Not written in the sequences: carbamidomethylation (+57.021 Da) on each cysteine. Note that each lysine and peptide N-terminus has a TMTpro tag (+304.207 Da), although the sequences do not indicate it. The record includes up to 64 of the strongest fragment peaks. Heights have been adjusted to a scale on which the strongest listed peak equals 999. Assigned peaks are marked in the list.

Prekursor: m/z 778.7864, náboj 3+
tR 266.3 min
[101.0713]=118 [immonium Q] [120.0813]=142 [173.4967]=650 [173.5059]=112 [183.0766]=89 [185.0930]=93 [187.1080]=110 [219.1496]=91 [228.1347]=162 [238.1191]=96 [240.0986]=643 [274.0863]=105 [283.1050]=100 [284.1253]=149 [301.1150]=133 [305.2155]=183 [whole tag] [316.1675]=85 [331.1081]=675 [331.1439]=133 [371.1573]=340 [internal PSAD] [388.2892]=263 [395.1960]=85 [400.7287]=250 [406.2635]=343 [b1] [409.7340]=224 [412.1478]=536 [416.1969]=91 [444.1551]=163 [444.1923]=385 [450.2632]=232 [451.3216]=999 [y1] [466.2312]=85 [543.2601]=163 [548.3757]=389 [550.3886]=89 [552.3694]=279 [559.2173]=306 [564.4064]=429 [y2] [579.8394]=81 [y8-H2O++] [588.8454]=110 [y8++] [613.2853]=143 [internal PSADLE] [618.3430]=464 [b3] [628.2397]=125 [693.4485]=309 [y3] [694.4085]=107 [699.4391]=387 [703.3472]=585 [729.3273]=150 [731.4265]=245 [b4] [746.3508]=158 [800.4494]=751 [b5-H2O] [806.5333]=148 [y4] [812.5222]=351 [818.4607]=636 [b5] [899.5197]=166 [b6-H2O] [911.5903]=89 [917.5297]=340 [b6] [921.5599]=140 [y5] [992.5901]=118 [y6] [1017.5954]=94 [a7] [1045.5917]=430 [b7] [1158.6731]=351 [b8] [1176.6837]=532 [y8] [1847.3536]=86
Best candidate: TPDLSVQLPSADLELK 99%
Formula: C92[13C]14H178N20[15N]4O33
Explained intensity: 45%
Bonds covered: 13 of 15
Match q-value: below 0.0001
Observed mass: 2333.337 Da

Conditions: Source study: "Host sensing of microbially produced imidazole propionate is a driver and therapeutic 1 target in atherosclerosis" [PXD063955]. Source species: Mus musculus. Protein cleavage by trypsin. The instrument in this experiment was Orbitrap Fusion; ions were fragmented by HCD.